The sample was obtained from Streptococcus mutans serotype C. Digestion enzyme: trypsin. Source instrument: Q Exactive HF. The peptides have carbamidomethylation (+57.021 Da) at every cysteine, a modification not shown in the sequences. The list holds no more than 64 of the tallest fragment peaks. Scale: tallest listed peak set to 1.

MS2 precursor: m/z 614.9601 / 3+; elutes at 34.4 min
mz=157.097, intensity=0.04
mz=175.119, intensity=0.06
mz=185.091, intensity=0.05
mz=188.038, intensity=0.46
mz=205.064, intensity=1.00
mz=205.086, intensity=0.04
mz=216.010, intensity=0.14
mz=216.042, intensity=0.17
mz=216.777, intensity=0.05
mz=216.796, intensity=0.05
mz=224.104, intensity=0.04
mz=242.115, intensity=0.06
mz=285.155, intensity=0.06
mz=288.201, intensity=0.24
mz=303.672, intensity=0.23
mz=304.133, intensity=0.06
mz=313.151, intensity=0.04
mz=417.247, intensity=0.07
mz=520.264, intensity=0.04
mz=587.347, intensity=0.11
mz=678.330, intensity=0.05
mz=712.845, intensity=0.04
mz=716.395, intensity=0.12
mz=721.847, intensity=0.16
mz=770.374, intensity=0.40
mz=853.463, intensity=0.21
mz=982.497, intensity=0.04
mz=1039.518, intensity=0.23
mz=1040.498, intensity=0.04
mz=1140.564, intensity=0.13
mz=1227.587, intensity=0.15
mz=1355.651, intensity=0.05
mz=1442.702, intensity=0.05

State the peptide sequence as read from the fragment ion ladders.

The 3+ precursor at m/z 614.9601 corresponds to a neutral mass of 1841.858 Da.

From the C-terminus, the y series, with water plus one proton (19.018) as its origin:
y1 175.119: +156.101 = R
y2 288.201: +113.082 = L/I
y3 417.247: +129.046 = E
y5 587.347: +170.100 = a gap, perhaps A + V, or G + L/I
y6 716.395: +129.048 = E
y7 853.463: +137.068 = H
y8 982.497: +129.034 = E
y9 1039.518: +57.021 = G
y10 1140.564: +101.046 = T
y11 1227.587: +87.023 = S
y ion 1355.651: +128.064 = a gap, perhaps Q, or A + G
y ion 1442.702: +87.051 = S
MH+ - last y ion: 400.16 = an unassigned stretch

Beginning at a proton (1.007), read the b ions from the N-terminus:
b2 205.064: +204.057 = a gap, perhaps G + M(+15.99)
b3 304.133: +99.069 = V

Across the two ladders, b 304.133 to the complement of y 1442.702: 97.04 = P

The steps fix {204.057}VPS{128.064}STGEHE{170.100}ELR, where a mass stands for residues that they leave open. Each L may be isoleucine.

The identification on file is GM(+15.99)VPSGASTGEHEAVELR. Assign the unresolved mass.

204.057 = GM(+15.99) (calculated 204.057)
128.064 = GA (calculated 128.059)
170.100 = AV (calculated 170.106)
The peptide's calculated mass is 1841.858 Da.

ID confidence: 99%
Peak labels:
internal PS-28 157.097
y1 175.119
internal PS 185.091
b2 205.064
internal PSG-18 224.104
internal PSG 242.115
y2 288.201
b3 304.133
internal PSGA 313.151
y3 417.247
y9(2+) 520.264
y5 587.347
y13(2+) 678.330
y14-18(2+) 712.845
y6 716.395
y14(2+) 721.847
y15(2+) 770.374
y7 853.463
y8 982.497
y9 1039.518
y10 1140.564
y11 1227.587
y13 1355.651
y14 1442.702